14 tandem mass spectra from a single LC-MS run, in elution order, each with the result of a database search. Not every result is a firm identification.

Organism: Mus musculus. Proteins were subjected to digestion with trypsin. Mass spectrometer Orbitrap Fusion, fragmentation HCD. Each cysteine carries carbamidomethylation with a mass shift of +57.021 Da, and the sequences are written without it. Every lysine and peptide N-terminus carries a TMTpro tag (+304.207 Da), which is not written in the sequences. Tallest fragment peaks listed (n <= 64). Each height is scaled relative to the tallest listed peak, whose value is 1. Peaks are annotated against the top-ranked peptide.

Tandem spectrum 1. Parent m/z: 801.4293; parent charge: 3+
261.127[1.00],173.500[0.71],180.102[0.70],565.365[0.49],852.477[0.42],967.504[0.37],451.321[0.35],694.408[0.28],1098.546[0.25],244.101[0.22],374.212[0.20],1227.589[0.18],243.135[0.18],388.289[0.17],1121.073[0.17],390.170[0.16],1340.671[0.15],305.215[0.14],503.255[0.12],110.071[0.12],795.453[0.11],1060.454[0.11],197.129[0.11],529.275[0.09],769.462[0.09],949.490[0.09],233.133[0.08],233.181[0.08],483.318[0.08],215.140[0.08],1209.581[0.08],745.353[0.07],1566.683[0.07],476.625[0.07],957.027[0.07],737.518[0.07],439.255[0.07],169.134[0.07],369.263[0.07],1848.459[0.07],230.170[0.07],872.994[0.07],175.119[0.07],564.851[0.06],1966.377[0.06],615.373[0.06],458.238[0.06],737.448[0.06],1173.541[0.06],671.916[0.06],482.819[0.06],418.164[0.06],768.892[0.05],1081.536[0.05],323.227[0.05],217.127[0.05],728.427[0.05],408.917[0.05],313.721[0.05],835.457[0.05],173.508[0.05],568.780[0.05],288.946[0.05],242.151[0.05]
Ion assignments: 305.215 is whole tag, 1060.454 is y10, 529.275 is y5, 483.318 is b3²⁺, 745.353 is y7, 1566.683 is y14, 737.518 is b1, 369.263 is b1²⁺, 872.994 is b10²⁺, 175.119 is y1, 564.851 is b4²⁺, 615.373 is b5²⁺, 458.238 is y4, 1173.541 is y11, 671.916 is b6²⁺
Sequence: KVEYTLGEESEAPGQ(deam)R (prob. 0.85); or anything else (prob. 0.15)
Matched intensity: 12%; Protein's organism: Mus musculus

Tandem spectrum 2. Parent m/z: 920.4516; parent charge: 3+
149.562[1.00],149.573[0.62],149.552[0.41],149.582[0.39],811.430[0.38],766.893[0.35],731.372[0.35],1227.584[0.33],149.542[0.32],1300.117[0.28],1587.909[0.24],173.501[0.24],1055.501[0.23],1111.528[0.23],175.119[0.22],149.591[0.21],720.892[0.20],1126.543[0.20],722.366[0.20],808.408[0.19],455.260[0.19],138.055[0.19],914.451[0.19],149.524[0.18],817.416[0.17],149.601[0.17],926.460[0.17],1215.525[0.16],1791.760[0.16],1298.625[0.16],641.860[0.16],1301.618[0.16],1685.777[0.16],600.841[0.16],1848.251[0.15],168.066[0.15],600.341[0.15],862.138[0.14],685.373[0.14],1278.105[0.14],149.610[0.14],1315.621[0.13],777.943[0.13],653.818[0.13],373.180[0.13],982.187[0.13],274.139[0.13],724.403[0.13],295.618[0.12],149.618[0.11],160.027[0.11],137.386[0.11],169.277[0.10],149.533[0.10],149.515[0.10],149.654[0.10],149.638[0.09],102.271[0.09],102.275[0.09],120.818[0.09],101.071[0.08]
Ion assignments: -
Sequence: no reliable match

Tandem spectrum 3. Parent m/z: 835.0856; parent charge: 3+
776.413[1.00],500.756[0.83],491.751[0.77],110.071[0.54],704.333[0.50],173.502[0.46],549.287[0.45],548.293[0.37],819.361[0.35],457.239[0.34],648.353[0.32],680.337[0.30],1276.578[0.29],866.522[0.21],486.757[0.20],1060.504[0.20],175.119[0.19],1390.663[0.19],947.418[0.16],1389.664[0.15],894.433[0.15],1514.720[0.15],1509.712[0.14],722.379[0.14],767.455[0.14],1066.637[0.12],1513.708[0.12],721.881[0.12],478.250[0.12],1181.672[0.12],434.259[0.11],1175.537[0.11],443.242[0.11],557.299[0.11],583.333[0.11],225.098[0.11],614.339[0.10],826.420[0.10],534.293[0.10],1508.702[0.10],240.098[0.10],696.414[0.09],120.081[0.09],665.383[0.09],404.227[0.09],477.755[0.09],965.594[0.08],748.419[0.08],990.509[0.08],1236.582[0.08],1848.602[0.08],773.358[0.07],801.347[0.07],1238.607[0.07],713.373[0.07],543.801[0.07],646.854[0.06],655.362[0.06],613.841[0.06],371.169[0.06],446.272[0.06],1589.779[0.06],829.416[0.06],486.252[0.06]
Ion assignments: 776.413 is b4, 500.756 is b6²⁺, 491.751 is b6-H2O²⁺, 110.071 is imm H, 704.333 is y6, 549.287 is b2, 548.293 is b7-H2O²⁺, 819.361 is y7, 457.239 is b5²⁺, 648.353 is b3, 1276.578 is y11, 1060.504 is y9, 175.119 is y1, 1390.663 is y12 13C, 947.418 is y8, 1389.664 is y12, 722.379 is b10²⁺ 13C, 721.881 is b10²⁺, 434.259 is b1, 1175.537 is y10, 557.299 is b7²⁺, 225.098 is int HS, 614.339 is b8²⁺ 13C, 404.227 is y3, 748.419 is a4, 801.347 is y7-H2O, 655.362 is b9-H2O²⁺, 613.841 is b8²⁺, 1589.779 is y14
Sequence: EDVQHSIITDLQN(deam)GNEQTR isolated at M+1 (prob. 0.90)
Matched intensity: 66%; Protein's organism: Mus musculus

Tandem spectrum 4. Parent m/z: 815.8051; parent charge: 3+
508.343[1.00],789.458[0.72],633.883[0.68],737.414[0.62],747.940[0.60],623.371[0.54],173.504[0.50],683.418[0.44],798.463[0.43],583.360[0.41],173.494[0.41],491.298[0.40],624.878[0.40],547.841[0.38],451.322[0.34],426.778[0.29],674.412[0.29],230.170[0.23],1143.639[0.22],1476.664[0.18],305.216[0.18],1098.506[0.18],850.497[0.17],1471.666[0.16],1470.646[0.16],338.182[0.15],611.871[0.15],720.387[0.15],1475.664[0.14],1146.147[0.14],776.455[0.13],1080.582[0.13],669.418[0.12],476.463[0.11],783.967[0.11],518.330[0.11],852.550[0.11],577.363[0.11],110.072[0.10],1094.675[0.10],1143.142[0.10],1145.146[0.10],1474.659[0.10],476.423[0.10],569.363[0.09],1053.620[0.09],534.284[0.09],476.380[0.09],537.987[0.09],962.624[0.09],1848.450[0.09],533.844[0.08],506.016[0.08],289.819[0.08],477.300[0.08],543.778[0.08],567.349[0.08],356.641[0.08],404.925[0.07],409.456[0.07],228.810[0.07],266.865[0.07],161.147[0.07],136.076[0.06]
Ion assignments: 508.343 is y2, 789.458 is b9-H2O²⁺, 633.883 is b6²⁺, 737.414 is y4, 747.940 is b8²⁺, 623.371 is y3, 683.418 is b7²⁺, 798.463 is b9²⁺, 583.360 is b5²⁺, 491.298 is b3²⁺, 624.878 is b6-H2O²⁺, 547.841 is b4²⁺, 451.322 is y1, 426.778 is b2²⁺, 674.412 is b7-H2O²⁺, 305.216 is whole tag, 850.497 is y5, 720.387 is y4-NH3, 1080.582 is y7, 852.550 is b2, 1094.675 is b4
Sequence: KDEIATVETINN(deam)GK (prob. 0.99)
Matched intensity: 61%; Protein's organism: Mus musculus

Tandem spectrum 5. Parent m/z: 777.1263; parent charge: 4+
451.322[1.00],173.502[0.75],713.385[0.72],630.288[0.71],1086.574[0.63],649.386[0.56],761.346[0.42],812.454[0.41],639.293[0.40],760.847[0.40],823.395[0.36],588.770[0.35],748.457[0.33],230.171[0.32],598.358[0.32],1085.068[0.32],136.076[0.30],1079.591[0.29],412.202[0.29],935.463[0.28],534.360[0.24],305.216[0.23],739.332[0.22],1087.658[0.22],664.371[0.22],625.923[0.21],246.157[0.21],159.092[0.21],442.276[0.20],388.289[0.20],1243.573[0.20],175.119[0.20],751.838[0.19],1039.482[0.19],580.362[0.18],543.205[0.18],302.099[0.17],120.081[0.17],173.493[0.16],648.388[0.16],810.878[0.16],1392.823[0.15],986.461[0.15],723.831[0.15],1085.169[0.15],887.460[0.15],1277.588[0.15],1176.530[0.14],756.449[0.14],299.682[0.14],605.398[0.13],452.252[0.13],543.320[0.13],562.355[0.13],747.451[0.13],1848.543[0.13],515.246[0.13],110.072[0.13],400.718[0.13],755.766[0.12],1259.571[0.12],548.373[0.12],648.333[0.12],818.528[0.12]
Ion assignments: 451.322 is y1, 713.385 is y3, 630.288 is b8-H2O²⁺, 649.386 is y3-CH4SO, 761.346 is b10²⁺ 13C, 812.454 is y4, 639.293 is b8²⁺, 760.847 is b10²⁺, 588.770 is b7²⁺, 748.457 is y4-CH4SO, 598.358 is y2, 534.360 is y2-CH4SO, 305.216 is whole tag, 159.092 is imm W, 442.276 is b1, 751.838 is b10-H2O²⁺, 302.099 is int N(deam)GE, 887.460 is b5, 1277.588 is b8, 1176.530 is b7, 299.682 is y2²⁺, 543.320 is b2, 515.246 is b6-H2O²⁺, 110.072 is imm H, 400.718 is b4²⁺, 1259.571 is b8-H2O
Sequence: HTQESCETWGVN(deam)GETGTLVDM(ox)K isolated at M+1 (prob. 0.85); or anything else (prob. 0.15)
Matched intensity: 49%; Protein's organism: Mus musculus

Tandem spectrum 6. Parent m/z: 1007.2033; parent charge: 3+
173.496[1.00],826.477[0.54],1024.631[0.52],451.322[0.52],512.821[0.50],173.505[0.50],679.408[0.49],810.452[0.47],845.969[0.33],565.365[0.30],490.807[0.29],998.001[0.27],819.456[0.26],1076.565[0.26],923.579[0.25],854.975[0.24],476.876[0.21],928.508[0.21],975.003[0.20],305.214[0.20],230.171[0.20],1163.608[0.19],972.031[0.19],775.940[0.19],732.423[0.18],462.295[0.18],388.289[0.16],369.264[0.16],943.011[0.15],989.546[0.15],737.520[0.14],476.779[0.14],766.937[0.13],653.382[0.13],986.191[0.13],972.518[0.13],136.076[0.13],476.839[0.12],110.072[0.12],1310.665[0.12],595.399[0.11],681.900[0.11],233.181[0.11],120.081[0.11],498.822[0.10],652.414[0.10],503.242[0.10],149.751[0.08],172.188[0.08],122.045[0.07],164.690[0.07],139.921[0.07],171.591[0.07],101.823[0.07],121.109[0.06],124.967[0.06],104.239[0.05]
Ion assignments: 826.477 is y4, 1024.631 is b4, 451.322 is y1, 512.821 is b4²⁺, 679.408 is y3, 810.452 is b11-H2O²⁺, 845.969 is b12-H2O²⁺, 565.365 is y2, 998.001 is y16²⁺, 819.456 is b11²⁺, 1076.565 is y6, 923.579 is b3, 854.975 is b12²⁺, 928.508 is b13²⁺, 305.214 is whole tag, 1163.608 is y7, 972.031 is b14²⁺, 775.940 is b10²⁺, 732.423 is b9²⁺, 462.295 is b3²⁺, 369.264 is b1²⁺, 989.546 is y5, 737.520 is b1, 766.937 is b10-H2O²⁺, 972.518 is y5-NH3, 136.076 is imm Y, 1310.665 is y8, 681.900 is b8²⁺, 120.081 is imm F
Sequence: KGETPPSGTSSAFSSYFNNK isolated at M+1 (prob. 0.99)
Matched intensity: 62%; Protein's organism: Mus musculus

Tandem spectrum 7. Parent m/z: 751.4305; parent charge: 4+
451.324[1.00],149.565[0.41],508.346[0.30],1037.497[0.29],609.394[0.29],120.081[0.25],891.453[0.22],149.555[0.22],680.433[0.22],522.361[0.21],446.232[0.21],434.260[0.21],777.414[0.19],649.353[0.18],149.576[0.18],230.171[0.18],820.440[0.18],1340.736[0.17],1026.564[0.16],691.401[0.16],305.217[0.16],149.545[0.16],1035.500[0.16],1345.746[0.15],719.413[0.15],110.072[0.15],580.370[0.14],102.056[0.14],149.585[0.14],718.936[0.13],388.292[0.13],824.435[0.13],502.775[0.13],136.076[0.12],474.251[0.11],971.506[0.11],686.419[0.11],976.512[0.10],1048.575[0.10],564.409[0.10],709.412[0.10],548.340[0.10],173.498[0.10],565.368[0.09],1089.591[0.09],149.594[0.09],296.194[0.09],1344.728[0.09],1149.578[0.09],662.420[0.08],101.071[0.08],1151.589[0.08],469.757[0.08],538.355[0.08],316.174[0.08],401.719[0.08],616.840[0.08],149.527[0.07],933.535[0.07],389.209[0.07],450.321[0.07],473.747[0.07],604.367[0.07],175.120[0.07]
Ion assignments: 451.324 is y1, 609.394 is y3, 891.453 is b5, 680.433 is y4, 522.361 is y2, 434.260 is b1, 777.414 is b4, 649.353 is b3, 305.217 is whole tag, 102.056 is imm E, 1048.575 is b13²⁺, 296.194 is y3-H2O²⁺, 662.420 is y4-H2O, 101.071 is imm Q
Sequence: ESQQNLNIDKDTTLLASAK isolated at M+1 (prob. 0.98)
Matched intensity: 32%; Protein's organism: Mus musculus

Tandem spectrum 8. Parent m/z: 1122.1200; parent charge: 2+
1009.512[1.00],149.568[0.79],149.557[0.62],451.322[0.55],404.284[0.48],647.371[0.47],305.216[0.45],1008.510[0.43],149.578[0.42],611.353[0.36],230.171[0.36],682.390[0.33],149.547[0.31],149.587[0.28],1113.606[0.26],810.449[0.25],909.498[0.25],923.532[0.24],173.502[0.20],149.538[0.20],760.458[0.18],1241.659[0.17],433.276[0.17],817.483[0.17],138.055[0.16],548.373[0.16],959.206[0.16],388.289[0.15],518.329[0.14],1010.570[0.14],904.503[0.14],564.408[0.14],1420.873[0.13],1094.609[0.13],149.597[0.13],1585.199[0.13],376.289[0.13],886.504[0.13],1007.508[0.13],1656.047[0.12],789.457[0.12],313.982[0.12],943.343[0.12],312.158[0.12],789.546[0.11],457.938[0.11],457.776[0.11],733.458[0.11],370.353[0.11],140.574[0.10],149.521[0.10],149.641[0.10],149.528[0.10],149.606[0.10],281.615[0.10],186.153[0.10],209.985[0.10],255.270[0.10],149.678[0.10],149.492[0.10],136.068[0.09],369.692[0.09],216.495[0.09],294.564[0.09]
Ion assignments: 451.322 is y1, 404.284 is b1, 647.371 is b3, 305.216 is whole tag, 611.353 is y2, 682.390 is y3, 1113.606 is p-NH3²⁺, 810.449 is y4, 923.532 is y5, 760.458 is b4, 817.483 is b5, 518.329 is b2, 1010.570 is y6, 904.503 is b6, 376.289 is a1, 886.504 is b6-H2O
Sequence: VNQ(deam)IGSVTESLQACK (prob. 0.50); or VNQ(deam)IGSVTESIQACK (prob. 0.50)
The sequence fits with Ile and with Leu.

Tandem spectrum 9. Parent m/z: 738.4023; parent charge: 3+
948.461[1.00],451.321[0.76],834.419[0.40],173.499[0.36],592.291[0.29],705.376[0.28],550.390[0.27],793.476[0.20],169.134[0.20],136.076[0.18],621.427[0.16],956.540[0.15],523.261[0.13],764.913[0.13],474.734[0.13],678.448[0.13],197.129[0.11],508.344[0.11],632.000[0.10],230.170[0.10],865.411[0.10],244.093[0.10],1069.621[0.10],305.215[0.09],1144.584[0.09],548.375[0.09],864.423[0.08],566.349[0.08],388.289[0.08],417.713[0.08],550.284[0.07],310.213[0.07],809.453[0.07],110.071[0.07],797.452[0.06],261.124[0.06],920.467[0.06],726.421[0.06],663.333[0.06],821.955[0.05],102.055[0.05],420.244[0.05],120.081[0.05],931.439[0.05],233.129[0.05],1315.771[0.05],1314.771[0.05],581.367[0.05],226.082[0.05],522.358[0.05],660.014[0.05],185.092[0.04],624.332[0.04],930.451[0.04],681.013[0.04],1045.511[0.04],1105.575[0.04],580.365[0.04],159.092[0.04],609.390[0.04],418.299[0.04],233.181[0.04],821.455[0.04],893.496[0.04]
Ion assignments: 948.461 is b6, 451.321 is y1, 834.419 is b5, 592.291 is b3, 705.376 is b4, 550.390 is y2, 793.476 is y5, 169.134 is int PV-CO, 136.076 is imm Y, 621.427 is y3, 956.540 is y6, 678.448 is y4, 197.129 is int PV, 244.093 is int EN, 1069.621 is y7, 305.215 is whole tag, 1144.584 is b8, 310.213 is int PVL, 920.467 is a6, 102.055 is imm E, 420.244 is b1, 931.439 is b6-NH3, 226.082 is int EN-H2O, 930.451 is b6-H2O, 1045.511 is b7
Sequence: DGDLENPVLYN(deam)GAVK (prob. 0.99)
Matched intensity: 64%; Protein's organism: Mus musculus

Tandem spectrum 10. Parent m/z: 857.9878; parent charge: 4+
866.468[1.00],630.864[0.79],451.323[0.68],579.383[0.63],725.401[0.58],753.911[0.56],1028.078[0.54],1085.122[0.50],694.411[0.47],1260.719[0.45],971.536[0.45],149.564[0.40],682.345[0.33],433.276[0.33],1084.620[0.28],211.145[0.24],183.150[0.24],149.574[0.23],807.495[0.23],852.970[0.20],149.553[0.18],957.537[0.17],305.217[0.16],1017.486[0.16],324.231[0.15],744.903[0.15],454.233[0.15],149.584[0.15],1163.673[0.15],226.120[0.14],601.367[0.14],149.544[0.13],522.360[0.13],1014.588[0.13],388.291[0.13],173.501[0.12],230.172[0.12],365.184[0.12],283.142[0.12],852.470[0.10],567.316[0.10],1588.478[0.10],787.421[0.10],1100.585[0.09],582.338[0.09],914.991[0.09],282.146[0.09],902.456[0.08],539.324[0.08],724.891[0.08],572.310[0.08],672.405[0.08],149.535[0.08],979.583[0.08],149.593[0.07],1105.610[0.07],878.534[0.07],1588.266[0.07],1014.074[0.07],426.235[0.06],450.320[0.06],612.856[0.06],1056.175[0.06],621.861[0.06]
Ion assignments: 866.468 is b12²⁺, 630.864 is y10²⁺, 451.323 is y1, 579.383 is y3, 725.401 is b9²⁺, 753.911 is b10²⁺, 1028.078 is b15²⁺, 1085.122 is b16²⁺ 13C, 694.411 is y4, 1260.719 is y10, 971.536 is b14²⁺, 433.276 is b2, 1084.620 is b16²⁺, 211.145 is int PL, 183.150 is int PL-CO, 807.495 is y5, 305.217 is whole tag, 1017.486 is b8, 324.231 is int PLL, 744.903 is b10-H2O²⁺, 454.233 is int PPSTA, 1163.673 is y9, 226.120 is int PQ, 601.367 is b4, 522.360 is y2, 283.142 is int GPQ, 567.316 is int PPSTAL, 582.338 is y9²⁺, 914.991 is b13²⁺, 282.146 is int PPS, 902.456 is b7, 672.405 is b5, 979.583 is y7, 878.534 is y6, 621.861 is y10-H2O²⁺
Sequence: GAPAADDDKGPQPLLLPPSTALDGAK isolated at M+1 (prob. 0.99)
Matched intensity: 74%; Protein's organism: Mus musculus

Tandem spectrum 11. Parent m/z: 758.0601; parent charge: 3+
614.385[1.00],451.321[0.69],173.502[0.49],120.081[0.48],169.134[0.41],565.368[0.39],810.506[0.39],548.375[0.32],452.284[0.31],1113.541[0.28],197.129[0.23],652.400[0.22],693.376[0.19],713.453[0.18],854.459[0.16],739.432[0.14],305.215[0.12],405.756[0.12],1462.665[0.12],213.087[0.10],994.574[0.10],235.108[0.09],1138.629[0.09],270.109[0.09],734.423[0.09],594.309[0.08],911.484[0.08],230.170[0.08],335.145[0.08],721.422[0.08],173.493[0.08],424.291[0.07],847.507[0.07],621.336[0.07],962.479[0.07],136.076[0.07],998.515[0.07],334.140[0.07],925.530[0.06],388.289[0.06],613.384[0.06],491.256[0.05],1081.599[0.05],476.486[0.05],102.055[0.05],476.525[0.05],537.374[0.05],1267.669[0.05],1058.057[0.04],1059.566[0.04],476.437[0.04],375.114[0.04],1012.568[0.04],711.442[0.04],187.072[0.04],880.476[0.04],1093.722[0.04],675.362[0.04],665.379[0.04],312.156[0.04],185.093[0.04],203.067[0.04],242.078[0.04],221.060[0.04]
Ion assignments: 614.385 is y2, 451.321 is y1, 120.081 is imm F, 169.134 is int PV-CO, 565.368 is b2, 810.506 is y4, 452.284 is b1, 1113.541 is b8, 197.129 is int PV, 652.400 is b3, 713.453 is y3, 854.459 is b5, 739.432 is b4, 305.215 is whole tag, 405.756 is y4²⁺, 1462.665 is b11, 213.087 is int DP, 235.108 is int FS, 911.484 is b6, 721.422 is b4-H2O, 424.291 is a1, 136.076 is imm Y, 998.515 is b7, 925.530 is y5, 537.374 is a2, 375.114 is int N(deam)GSD, 1012.568 is y6, 711.442 is a4, 312.156 is int DPV, 185.093 is int DP-CO, 203.067 is int SN(deam)
Sequence: FISSN(deam)GSDFSDPVYK (prob. 0.99)
Matched intensity: 69%; Protein's organism: Mus musculus

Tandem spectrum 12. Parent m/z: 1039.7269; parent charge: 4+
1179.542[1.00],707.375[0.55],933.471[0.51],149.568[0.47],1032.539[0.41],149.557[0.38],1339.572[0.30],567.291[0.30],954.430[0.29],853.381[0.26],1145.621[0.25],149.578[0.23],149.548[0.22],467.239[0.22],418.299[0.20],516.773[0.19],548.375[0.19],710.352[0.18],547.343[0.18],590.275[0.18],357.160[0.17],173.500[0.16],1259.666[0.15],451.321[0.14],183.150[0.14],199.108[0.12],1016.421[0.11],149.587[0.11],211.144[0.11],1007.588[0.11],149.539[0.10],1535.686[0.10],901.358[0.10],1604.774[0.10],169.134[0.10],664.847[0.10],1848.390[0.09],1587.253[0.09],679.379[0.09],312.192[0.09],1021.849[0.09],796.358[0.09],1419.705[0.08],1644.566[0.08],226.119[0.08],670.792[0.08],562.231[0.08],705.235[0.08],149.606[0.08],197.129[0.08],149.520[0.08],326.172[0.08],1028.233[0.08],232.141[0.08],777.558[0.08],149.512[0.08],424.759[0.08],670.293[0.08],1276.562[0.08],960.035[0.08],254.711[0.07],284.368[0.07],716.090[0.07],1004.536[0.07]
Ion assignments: 1179.542 is y12, 707.375 is b3, 933.471 is b5, 1032.539 is b6, 1339.572 is y13, 567.291 is y5, 954.430 is y10, 853.381 is y9, 1145.621 is b7, 418.299 is b1, 547.343 is b2, 590.275 is y12²⁺, 357.160 is int CPV, 1259.666 is b8, 183.150 is int PI-CO, 199.108 is int TP, 211.144 is int PI, 1535.686 is y15, 1604.774 is b11, 169.134 is int PV-CO, 679.379 is a3, 312.192 is int PIT, 796.358 is y8, 1419.705 is b9, 226.119 is int PQ, 670.792 is y13²⁺ 13C, 705.235 is int PTGECC, 197.129 is int PV, 326.172 is int PEV, 232.141 is y2, 670.293 is y13²⁺
Sequence: IECPEVLNCANPITPTGECCPVCPQTGGGDTSFGR isolated at M+1 (prob. 0.98)
Matched intensity: 59%; Protein's organism: Mus musculus

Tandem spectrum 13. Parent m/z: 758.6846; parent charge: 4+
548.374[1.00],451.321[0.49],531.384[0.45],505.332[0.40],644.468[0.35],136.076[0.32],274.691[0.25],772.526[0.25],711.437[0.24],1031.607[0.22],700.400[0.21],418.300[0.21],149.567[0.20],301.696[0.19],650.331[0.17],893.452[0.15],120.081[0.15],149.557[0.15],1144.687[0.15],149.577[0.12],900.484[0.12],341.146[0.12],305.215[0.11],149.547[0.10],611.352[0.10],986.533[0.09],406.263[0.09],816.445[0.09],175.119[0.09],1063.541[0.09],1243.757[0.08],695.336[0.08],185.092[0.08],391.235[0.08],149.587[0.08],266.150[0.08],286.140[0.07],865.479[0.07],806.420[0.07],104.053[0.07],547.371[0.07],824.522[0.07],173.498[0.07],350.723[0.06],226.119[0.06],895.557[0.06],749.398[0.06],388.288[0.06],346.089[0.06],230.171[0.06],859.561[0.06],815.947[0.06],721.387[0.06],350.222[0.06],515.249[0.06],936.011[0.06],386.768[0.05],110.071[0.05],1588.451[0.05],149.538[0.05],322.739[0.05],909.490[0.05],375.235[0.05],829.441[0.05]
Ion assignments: 548.374 is y2, 451.321 is y1, 531.384 is b2, 644.468 is b3, 136.076 is imm Y, 274.691 is y2²⁺, 772.526 is b4, 711.437 is y3, 1031.607 is b7, 418.300 is b1, 120.081 is imm F, 1144.687 is b8, 305.215 is whole tag, 1243.757 is b9, 286.140 is int N(deam)GL, 824.522 is y4, 859.561 is b5, 515.249 is int PTSTQ, 936.011 is y14-NH3²⁺
Sequence: LIIQSN(deam)GLVTTTPTSTQFLYPK (prob. 0.98)
Matched intensity: 52%; Protein's organism: Mus musculus

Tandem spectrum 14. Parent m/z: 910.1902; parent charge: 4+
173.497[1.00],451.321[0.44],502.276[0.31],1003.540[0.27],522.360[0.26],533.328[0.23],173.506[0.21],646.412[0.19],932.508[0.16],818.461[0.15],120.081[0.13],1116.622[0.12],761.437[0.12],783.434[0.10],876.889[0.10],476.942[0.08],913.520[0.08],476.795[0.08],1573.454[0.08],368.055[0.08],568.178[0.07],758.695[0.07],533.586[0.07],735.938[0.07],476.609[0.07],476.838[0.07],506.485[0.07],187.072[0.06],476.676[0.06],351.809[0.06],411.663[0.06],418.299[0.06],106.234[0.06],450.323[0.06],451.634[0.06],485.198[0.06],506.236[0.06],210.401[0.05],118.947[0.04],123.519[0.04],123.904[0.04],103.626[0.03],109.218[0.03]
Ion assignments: 451.321 is y1, 1003.540 is b7, 522.360 is y2, 533.328 is b2, 646.412 is b3, 932.508 is b6, 818.461 is b5, 120.081 is imm F, 1116.622 is b8, 761.437 is b4, 783.434 is y4, 187.072 is int GE, 418.299 is b1
Sequence: LDLN(deam)GNALGEEGCEQLQEVMDSFNM(ox)AK (prob. 0.80); or LDLN(deam)GNALGEEGCEQLQEVM(ox)DSFNMAK (prob. 0.10)
Localization is not certain.
Protein's organism: Mus musculus